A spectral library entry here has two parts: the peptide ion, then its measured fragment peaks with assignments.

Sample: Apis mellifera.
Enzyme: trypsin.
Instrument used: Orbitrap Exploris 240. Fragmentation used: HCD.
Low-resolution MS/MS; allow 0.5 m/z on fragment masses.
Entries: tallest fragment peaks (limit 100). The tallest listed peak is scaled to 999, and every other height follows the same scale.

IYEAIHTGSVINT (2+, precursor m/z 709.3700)
120.2:374 y1;129.2:316
130.2:329;136.1:885 immonium Y
141.2:125;143.2:259
147.1:466;157.2:166
159.2:287;169.2:138
171.2:207;173.1:132
175.1:248;183.1:143
185.2:260;187.2:217
189.1:277;199.1:426
200.1:156;201.2:293
211.2:142;212.2:127
213.2:241;215.2:320
216.2:596;217.2:999
219.3:153;226.1:146
227.1:198;228.2:341
229.2:227;231.0:149
233.2:129;234.2:411 y2
239.2:178;243.2:186
244.1:177;245.2:206
249.3:727 a2;253.1:124
254.1:128;258.2:122
261.2:198;263.2:145
267.2:127;271.1:140
272.2:126;277.2:595 b2
286.3:152;293.2:150
296.3:122;297.1:158
300.4:149;314.3:354
316.2:219;318.2:485
327.2:125;329.3:155
332.2:232;340.2:127
341.2:201;343.2:186
344.2:326;360.2:369
366.2:130;367.3:127
377.2:125;378.1:262 a3
393.3:133;403.2:201
406.2:242 b3;415.1:127
417.3:128;427.3:122
429.3:138 y4-NH3;436.2:125
447.3:359;450.3:220
457.3:225;464.1:139
477.2:269 b4;499.2:252
528.2:138;556.3:131
562.3:127 a5 or y11-H2O++;567.3:124
578.4:188;579.2:166
649.5:146;678.3:130
691.4:126 y7;691.7:131
809.6:423;864.5:136
873.6:373;954.6:177 b9-H2O
972.4:135 b9;1053.7:152 b10-H2O
1054.6:169;1071.6:126 b10
Chance of being right: 99%

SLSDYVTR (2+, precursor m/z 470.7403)
101.1:32;102.1:22
110.1:33;120.1:55
127.2:22;128.2:36
129.2:100;130.2:76
131.2:25;133.2:50
136.1:292 immonium Y;137.2:63
143.2:27;147.2:84
155.2:28;157.2:46 y1-H2O
158.1:28;159.2:26
166.2:69;167.2:25
171.2:36;172.9:52
173.2:999 a2;174.2:272
174.7:19;175.2:162
176.2:35;183.2:46 b2-H2O
184.2:31;185.2:36
187.2:22;197.2:42
198.2:21;199.3:126
200.2:56;201.2:133 b2
202.1:54;203.1:28
211.1:25;211.9:19
212.2:216;213.2:53
215.2:20;217.1:18
226.3:36;227.3:143
228.2:40;229.1:40
231.2:22;235.1:22
237.2:30;240.2:18
241.2:18;242.3:43
244.2:30;246.2:92
249.2:24;258.1:32
259.2:78 y2-NH3;260.3:118 a3
262.1:38;263.1:18
272.0:18;276.3:56 y2
277.2:37;283.2:20
288.2:18 b3;299.2:26
312.2:19;325.3:100
326.3:46;339.3:19
340.4:20;341.2:23
343.2:26;357.3:47 y3-H2O
358.3:50;359.3:38
366.2:60;367.2:46
370.2:22;372.2:25
374.3:64;375.2:69
376.3:32;377.3:23
385.3:22 b4-H2O;453.3:22
454.3:39;538.3:155 y4
539.4:224;540.3:48
653.5:28 y5;654.4:69
715.5:20;740.4:121 y6
741.4:400;742.5:126
743.4:34;751.4:21
Chance of being right: 99%

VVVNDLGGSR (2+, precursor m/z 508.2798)
102.2:35;110.1:69
116.1:34;120.2:49
129.2:95;130.2:83
136.1:336;137.1:25
142.3:45;143.2:36
147.2:81;152.1:25
155.2:27;156.2:25
157.2:36 y1-H2O;158.2:41 y1-NH3
159.2:40;169.2:63
171.2:999 a2;171.6:36
172.2:84;173.2:67
175.2:110 y1;182.1:47
183.1:23;185.2:102
186.2:47;187.2:95
188.2:27;195.1:31
197.2:68;198.2:30
198.9:31;199.2:603 b2
200.2:79;201.2:43
202.2:32;213.2:73
214.1:92;215.2:54
216.2:42;226.1:23
228.2:47;229.2:23
230.1:42;231.1:31
233.2:29;234.3:76
235.2:37;237.1:23
244.2:29 y2-H2O;249.2:29
253.3:35;257.2:34
258.2:24;262.2:39 y2
279.1:32;284.2:23
296.2:50;298.3:46 b3
299.2:125;302.2:33 y3-NH3
313.3:29;319.3:44 y3
327.3:31;328.3:30
329.2:122;332.3:26
341.2:30;343.2:39
345.1:25;349.2:38
359.2:70 y4-NH3;367.2:24
376.2:248 y4;377.3:45 y4 13C
397.2:34;411.2:23
428.2:23;472.3:48
489.4:451 y5;490.2:117 y5 13C
513.3:26;571.4:25
587.3:27 y6-NH3;604.4:207 y6
605.4:43 y6 13C;672.4:26
701.4:70 y7-NH3;718.4:511 y7
719.4:125 y7 13C;729.5:25
799.4:29 y8-H2O;800.4:107 y8-NH3
801.5:23 y8-NH3 13C;817.5:792 y8
818.4:293 y8 13C;828.5:33
916.6:102 y9;917.6:26 y9 13C
Chance of being right: 99%

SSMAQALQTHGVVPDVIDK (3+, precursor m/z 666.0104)
143.2:124;147.2:990 y1
157.2:210;159.2:141
175.1:791 b2;183.2:329
185.2:258;187.2:133
191.2:207;196.2:204
197.2:269;199.2:126
200.2:356;201.2:271
203.2:179;211.2:170
213.2:324;214.2:320
215.2:230;219.2:179
221.2:142;224.2:152
225.2:135;226.2:185
227.1:130;229.2:239
230.2:131;242.2:303
243.2:148;244.2:196 y2-H2O
249.2:306;258.2:226
261.2:153;262.2:999 y2
263.2:187;271.3:306
277.2:257;278.1:128
286.2:148;288.2:640 b3-H2O
295.2:264;296.2:217
300.1:135;306.2:280 b3
312.2:451;313.3:496
323.3:137;331.2:154
333.2:132;341.2:128
371.2:126;375.3:448 y3
376.3:147 y3 13C;377.2:241 b4
393.3:203;395.4:135
397.3:130;402.3:178
406.3:180;408.3:141
425.3:195;436.2:125
474.3:404 y4;475.3:172 y4 13C
494.2:140;510.3:137
517.4:129;523.4:150
540.4:355;541.3:124
590.4:127 y11++;645.5:150
657.4:127;686.4:922 y6
687.5:393 y6 13C;707.4:147
711.4:137;747.5:168
785.5:206 y7;786.6:145
806.6:177;807.5:202
809.4:314;846.5:128
906.5:190;917.6:136
919.6:138;941.6:455 y9
942.6:190 y9 13C;1005.6:263
1006.6:128;1018.6:184
1019.6:482;1020.6:185
1078.7:212 y10;1079.7:140 y10 13C
1090.7:171;1118.7:136
1179.8:188 y11;1217.8:130
Chance of being right: 99%